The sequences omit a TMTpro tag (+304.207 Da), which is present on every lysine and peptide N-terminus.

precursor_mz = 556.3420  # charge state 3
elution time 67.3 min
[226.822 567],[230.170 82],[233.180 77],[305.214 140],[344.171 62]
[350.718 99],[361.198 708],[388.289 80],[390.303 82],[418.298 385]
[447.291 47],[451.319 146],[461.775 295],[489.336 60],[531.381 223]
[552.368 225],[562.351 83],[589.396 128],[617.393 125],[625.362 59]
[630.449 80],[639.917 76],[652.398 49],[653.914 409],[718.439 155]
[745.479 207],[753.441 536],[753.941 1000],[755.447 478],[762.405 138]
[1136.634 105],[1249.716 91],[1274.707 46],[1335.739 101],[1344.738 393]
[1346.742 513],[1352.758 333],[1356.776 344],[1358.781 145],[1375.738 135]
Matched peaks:
361.198  y2
653.914  b6^2
418.298  b1
461.775  y4^2
531.381  b2
745.479  b4
305.214  whole tag
589.396  b5^2
1136.634  y6
1249.716  y7
390.303  a1
630.449  b3
344.171  y2-NH3
625.362  y7^2
Peptide matches:
1) LIVDKEWR - firm
Elemental formula: C65[13C]14H129N15[15N]4O19 | Calculated monoisotopic mass: 1666.0063 Da | Error: -1.3 ppm | Matched intensity: 33% | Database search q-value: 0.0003 | Protein: NADH:ubiquinone reductase (non-electrogenic) (ndh, Q6MQX0) | Position in protein: 414-421 | Neutral mass: 1666.004 Da

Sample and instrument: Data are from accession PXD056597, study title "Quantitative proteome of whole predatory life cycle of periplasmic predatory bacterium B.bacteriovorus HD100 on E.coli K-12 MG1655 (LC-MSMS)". The sample derives from Bdellovibrio bacteriovorus HD100. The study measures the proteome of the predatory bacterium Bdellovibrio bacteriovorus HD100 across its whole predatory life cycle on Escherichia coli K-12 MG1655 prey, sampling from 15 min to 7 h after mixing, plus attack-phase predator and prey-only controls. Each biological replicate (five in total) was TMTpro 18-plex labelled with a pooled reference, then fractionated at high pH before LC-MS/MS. Sample conditions: strain: HD100 and K-12 MG1655; material: cell pellet; genotype: wild type; medium: Ca/HEPES buffer. The proteins underwent trypsin digestion. Which instrument? Orbitrap Fusion Lumos.